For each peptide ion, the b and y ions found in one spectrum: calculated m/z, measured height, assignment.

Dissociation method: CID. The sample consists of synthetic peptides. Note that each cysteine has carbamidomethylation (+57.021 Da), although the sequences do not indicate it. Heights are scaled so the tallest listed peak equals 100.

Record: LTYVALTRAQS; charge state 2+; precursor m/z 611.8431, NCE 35
215.14 2 b2
234.11 6 y2
305.15 6 y3
378.20 3 b3
459.77 19 b8²⁺
461.25 20 y4
477.27 10 b4
495.29 14 b9²⁺
504.78 8 y9²⁺
548.31 13 b5
559.32 100 b10²⁺
562.29 23 y5
661.39 14 b6
675.38 20 y6
746.42 24 y7
762.44 11 b7
845.48 6 y8
918.54 39 b8
989.58 35 b9
1008.55 5 y9

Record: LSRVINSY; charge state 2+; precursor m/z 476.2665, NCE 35
182.08 59 y1
201.12 4 b2
228.65 9 b4²⁺
269.11 70 y2
342.21 13 b6²⁺
357.22 11 b3
376.21 15 y6²⁺
383.16 39 y3
385.73 22 b7²⁺
456.29 17 b4
496.24 4 y4
569.38 100 b5
595.31 7 y5
683.42 93 b6
751.41 11 y6
770.45 70 b7
838.44 7 y7

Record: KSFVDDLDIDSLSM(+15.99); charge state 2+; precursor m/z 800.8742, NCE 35
253.09 29 y2
363.20 1 b3
366.17 10 y3
403.21 6 b7²⁺
453.20 14 y4
462.27 11 b4
517.26 2 b9²⁺
568.23 34 y5
574.78 2 b10²⁺
577.30 12 b5
618.29 5 b11²⁺
674.84 6 b12²⁺
681.31 21 y6
692.33 10 b6
718.35 24 b13²⁺
805.41 2 b7
909.42 8 y8
920.44 26 b8
1024.45 6 y9
1033.52 71 b9
1139.48 12 y10
1148.55 33 b10
1235.58 22 b11
1238.55 4 y11
1348.66 100 b12
1385.61 1 y12
1435.70 35 b13

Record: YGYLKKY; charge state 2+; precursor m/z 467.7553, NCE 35
182.08 48 y1
221.09 26 b2
310.18 34 y2
357.71 38 y5²⁺
377.22 21 b6²⁺
384.16 43 b3
386.22 72 y6²⁺
438.27 28 y3
497.24 16 b4
551.36 48 y4
625.33 23 b5
714.42 44 y5
753.43 56 b6
771.44 100 y6

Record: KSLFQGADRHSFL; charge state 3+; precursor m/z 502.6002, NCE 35
279.17 10 y2
330.18 13 y5²⁺
366.20 3 y3
387.70 1 y6²⁺
423.22 3 y7²⁺
451.73 4 y8²⁺
476.29 3 b4
515.76 3 y9²⁺
570.80 27 b10²⁺
589.29 17 y10²⁺
604.35 1 b5
614.32 49 b11²⁺
645.83 18 y11²⁺
659.36 4 y5
661.37 3 b6
687.85 27 b12²⁺
689.35 100 y12²⁺
774.39 5 y6
845.43 1 y7
847.43 5 b8
902.45 5 y8

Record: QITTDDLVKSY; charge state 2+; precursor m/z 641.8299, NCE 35
182.08 5 y1
242.15 11 b2
269.11 42 y2
397.21 100 y3
496.28 26 y4
521.26 11 y9²⁺
551.29 63 b10²⁺
559.27 5 b5
609.36 26 y5
724.39 26 y6
787.38 5 b7
839.41 21 y7
886.45 37 b8
940.46 16 y8
1014.55 16 b9
1041.51 53 y9
1101.58 21 b10

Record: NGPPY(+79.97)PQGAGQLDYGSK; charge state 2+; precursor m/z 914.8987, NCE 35
291.17 2 y3
454.23 10 y4
569.26 6 y5
609.21 12 b5
682.34 5 y6
780.84 2 y14²⁺
810.40 1 y7
829.37 100 y15²⁺
834.32 3 b7
857.88 19 y16²⁺
867.42 11 y8
938.46 2 y9
962.38 4 b9
995.48 10 y10
1147.46 2 b11
1220.59 62 y12
1260.54 2 b12
1375.57 8 b13
1463.62 2 y13
1538.63 1 b14
1560.67 4 y14